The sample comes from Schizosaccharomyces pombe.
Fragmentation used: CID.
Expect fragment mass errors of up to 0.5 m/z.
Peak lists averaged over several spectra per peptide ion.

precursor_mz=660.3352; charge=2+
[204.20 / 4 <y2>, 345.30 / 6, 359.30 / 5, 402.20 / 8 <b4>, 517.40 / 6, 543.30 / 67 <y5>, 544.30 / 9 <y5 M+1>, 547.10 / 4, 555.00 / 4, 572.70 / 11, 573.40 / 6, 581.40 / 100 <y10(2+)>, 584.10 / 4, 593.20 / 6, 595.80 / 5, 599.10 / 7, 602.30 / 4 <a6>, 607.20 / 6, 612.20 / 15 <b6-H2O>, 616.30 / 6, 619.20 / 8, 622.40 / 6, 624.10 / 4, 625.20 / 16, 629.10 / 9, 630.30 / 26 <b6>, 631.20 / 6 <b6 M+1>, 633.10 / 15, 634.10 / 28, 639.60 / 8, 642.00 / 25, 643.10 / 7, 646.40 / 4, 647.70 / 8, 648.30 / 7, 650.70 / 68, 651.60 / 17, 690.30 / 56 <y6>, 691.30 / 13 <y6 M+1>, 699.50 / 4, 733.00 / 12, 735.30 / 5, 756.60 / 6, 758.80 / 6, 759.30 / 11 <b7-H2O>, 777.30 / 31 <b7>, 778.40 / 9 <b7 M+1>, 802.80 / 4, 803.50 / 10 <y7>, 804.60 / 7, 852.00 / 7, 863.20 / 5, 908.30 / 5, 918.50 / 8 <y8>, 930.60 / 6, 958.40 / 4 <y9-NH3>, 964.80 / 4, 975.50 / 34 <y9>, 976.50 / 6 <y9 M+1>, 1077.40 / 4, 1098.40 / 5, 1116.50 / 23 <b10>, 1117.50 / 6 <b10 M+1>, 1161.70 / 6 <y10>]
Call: SAWGDLFPLEGK, probability 99%
Matched intensity: 54% | Cleavages seen: 7 of 11 | Stretches of unproven order: S1-A2, P8-E10, G11-K12